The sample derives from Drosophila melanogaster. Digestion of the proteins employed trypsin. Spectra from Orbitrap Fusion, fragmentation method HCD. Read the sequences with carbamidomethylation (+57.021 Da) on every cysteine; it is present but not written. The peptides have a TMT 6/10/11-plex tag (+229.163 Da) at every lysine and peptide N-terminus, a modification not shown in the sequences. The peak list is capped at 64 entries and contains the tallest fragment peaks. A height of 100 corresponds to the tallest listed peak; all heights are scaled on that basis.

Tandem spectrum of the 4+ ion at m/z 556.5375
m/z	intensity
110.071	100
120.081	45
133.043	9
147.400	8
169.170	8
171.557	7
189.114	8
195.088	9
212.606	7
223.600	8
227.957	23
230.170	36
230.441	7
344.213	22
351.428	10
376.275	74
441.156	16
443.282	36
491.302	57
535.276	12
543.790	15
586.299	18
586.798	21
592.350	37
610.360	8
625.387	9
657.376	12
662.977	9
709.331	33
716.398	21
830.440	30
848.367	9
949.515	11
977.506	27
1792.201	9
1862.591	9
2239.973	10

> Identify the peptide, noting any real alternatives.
{"NVLCNFHGMDLTTDK": "99%"}

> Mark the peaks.
110.071 (immonium H) | 120.081 (immonium F) | 133.043 (immonium C(cam)) | 195.088 (internal HG) | 230.170 (tag ion) | 344.213 (b1) | 376.275 (y1) | 441.156 (internal HGMD) | 443.282 (b2) | 491.302 (y2) | 586.299 (b8^2) | 586.798 (b8^2 isotope) | 592.350 (y3) | 709.331 (b10^2) | 716.398 (b4) | 830.440 (b5) | 949.515 (a6) | 977.506 (b6)